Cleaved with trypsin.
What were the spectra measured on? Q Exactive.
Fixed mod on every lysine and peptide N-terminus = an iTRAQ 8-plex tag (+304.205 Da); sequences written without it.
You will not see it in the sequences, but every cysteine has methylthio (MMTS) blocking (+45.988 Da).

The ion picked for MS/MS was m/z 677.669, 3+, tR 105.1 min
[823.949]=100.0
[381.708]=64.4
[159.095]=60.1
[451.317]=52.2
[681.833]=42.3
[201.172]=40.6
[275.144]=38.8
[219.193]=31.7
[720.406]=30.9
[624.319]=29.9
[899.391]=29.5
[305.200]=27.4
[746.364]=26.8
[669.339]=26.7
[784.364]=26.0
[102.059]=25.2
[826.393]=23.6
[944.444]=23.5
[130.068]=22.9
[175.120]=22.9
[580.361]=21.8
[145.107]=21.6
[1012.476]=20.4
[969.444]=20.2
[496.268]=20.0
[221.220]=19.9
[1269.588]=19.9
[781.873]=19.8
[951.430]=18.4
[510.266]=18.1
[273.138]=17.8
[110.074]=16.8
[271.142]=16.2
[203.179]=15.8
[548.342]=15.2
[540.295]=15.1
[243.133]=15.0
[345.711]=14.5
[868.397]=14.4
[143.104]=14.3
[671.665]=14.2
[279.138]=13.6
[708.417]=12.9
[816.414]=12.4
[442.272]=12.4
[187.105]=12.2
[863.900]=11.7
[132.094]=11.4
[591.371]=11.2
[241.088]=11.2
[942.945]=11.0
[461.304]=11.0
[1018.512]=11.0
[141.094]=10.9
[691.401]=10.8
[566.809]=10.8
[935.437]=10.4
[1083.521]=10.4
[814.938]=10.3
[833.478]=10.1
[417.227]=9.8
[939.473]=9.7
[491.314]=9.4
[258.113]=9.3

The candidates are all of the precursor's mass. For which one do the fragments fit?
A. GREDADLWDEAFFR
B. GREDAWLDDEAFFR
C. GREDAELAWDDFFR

Option B. b and y ions matched: 12 for A, 15 for B and 5 for C.

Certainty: firm, 99%
Annotated peaks: {"y1": 175.12, "y4": 540.30, "y5": 669.34, "y6": 784.36, "y7": 899.39, "y8": 1012.48, "y10": 1269.59, "b4^2+": 381.71, "b5^2+": 417.23, "b6^2+": 510.27, "b7^2+": 566.81, "b8^2+": 624.32, "b9^2+": 681.83, "b10^2+": 746.36, "b11^2+": 781.87, "b5-17": 816.41, "p-18^3+": 671.67, "imm W": 159.10}